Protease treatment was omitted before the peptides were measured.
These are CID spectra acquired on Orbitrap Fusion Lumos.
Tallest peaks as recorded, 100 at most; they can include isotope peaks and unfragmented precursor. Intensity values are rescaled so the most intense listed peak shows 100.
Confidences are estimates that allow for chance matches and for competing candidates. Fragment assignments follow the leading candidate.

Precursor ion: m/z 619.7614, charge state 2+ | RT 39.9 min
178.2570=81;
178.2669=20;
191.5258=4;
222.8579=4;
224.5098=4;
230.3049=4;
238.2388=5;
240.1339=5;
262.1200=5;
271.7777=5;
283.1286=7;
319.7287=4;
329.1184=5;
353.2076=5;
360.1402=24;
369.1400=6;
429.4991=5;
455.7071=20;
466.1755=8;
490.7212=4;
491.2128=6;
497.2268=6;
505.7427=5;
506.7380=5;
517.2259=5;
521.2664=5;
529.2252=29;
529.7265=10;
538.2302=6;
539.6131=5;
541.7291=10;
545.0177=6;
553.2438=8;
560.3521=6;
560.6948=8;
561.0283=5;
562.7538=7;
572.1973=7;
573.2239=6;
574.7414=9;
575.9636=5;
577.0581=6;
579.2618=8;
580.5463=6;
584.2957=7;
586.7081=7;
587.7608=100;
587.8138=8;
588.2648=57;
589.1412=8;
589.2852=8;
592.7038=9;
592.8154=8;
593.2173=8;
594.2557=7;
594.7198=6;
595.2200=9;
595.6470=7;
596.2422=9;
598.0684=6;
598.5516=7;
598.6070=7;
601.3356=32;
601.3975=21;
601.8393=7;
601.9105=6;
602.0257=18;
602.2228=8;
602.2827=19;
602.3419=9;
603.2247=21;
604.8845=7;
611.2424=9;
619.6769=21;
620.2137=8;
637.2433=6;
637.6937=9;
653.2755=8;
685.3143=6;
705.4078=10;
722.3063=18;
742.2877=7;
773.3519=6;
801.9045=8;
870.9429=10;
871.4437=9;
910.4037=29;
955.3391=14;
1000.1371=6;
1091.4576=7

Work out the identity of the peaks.
587.7608 precursor-CH4SO^2+ | 588.2648 precursor-CH4SO^2+ isotope | 529.2252 b8^2+ | 910.4037 b7 | 455.7071 b7^2+ | 529.7265 b8^2+ isotope | 611.2424 precursor-NH3^2+ | 595.2200 y4 | 466.1755 y3 | 742.2877 y5 | 773.3519 b6 | 369.1400 b3 | 491.2128 y7-NH3^2+ | 329.1184 y2 | 490.7212 y7-H2O^2+

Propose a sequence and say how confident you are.
[-17.0265]-QEQKFEHM[+15.9949]Y
Conf.: confident

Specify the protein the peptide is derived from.
ATP-dependent translocase ABCB1 (ABCB1, P08183), residues 912 to 920.

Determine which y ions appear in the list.
y2, y3, y4 and y5.